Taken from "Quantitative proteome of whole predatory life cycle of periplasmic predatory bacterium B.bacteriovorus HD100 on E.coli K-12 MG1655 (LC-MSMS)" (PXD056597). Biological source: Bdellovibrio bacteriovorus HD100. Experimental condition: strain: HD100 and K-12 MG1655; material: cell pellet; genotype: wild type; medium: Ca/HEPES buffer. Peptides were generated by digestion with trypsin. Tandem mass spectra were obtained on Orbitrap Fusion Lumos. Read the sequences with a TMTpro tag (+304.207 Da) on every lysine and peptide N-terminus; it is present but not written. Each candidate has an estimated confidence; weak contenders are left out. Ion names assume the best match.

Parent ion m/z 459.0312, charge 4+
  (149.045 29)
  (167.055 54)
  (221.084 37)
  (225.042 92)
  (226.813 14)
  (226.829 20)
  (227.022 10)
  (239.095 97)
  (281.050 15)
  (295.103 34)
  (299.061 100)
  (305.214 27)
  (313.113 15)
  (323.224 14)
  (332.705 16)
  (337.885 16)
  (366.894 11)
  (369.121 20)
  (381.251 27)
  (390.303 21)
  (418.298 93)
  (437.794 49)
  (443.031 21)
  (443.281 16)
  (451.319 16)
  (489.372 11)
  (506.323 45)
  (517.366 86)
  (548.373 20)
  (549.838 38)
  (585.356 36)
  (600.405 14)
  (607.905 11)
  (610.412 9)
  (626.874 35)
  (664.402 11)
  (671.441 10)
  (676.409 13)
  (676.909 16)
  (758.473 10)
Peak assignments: {"451.319": "y1", "548.373": "y2", "381.251": "y4++", "437.794": "y5++", "506.323": "y6++", "337.885": "y6+++", "549.838": "y7++", "366.894": "y7+++", "585.356": "y8++", "418.298": "b1", "517.366": "b2", "664.402": "b3", "600.405": "b3-CH4SO", "671.441": "b4-CH4SO", "758.473": "b5-CH4SO", "390.303": "a1", "489.372": "a2", "443.031": "p-CH4SO++++", "305.214": "tag ion", "443.281": "p-CH4SO++++ isotope"}
Match: LVM[+15.9949]ASHLGRPK
Confidence in the match: 0.65
Next best: IVM[+15.9949]ASHLGRPK - 0.35
These differ only by I and L, which have the same mass.